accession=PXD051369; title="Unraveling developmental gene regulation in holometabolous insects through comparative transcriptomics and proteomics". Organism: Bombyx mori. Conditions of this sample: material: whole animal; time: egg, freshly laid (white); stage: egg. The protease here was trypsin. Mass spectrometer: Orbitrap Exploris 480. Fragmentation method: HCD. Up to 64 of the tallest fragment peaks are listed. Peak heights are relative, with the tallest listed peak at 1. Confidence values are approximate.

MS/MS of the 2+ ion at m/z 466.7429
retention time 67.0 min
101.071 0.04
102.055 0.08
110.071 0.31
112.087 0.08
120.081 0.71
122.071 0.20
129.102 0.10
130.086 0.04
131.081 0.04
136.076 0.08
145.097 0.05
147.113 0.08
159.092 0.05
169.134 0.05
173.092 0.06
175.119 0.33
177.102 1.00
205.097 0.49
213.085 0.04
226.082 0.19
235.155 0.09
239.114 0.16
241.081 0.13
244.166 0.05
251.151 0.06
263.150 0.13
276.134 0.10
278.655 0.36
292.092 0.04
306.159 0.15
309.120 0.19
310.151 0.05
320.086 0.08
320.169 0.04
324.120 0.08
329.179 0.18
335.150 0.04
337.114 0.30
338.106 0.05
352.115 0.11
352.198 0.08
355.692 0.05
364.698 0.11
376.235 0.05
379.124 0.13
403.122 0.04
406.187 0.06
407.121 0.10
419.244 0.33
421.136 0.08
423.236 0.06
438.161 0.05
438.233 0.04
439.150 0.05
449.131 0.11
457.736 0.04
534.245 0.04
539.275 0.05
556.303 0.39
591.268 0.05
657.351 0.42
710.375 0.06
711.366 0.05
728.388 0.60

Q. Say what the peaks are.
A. 110.071 (imm(H)) | 112.087 (imm(R-NH3)) | 120.081 (imm(F)) | 145.097 (internal AT-CO) | 173.092 (internal AT) | 175.119 (y1) | 177.102 (a2) | 205.097 (b2) | 239.114 (internal TH) | 251.151 (internal HL) | 276.134 (b3) | 278.655 (y4^2+) | 306.159 (y2) | 310.151 (internal ATH) | 329.179 (y5^2+) | 352.198 (internal THL) | 355.692 (y6-H2O^2+) | 364.698 (y6^2+) | 419.244 (y3) | 423.236 (internal ATHL) | 438.233 (y7^2+) | 457.736 (precursor-H2O^2+) | 539.275 (y4-NH3) | 556.303 (y4) | 657.351 (y5) | 710.375 (y6-H2O) | 711.366 (y6-NH3) | 728.388 (y6)

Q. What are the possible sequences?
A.
- GFATHLMR (high)

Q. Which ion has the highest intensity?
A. That peak, m/z 177.102, is a2: the first 2 residues (GF), charge 1+, minus CO.

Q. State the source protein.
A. Small ribosomal subunit protein eS17 (RpS17, Q5UAM5), residues 52 to 59.

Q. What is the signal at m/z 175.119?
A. Assignment for m/z 175.119: y1, i.e. the last residue (R), charge 1+.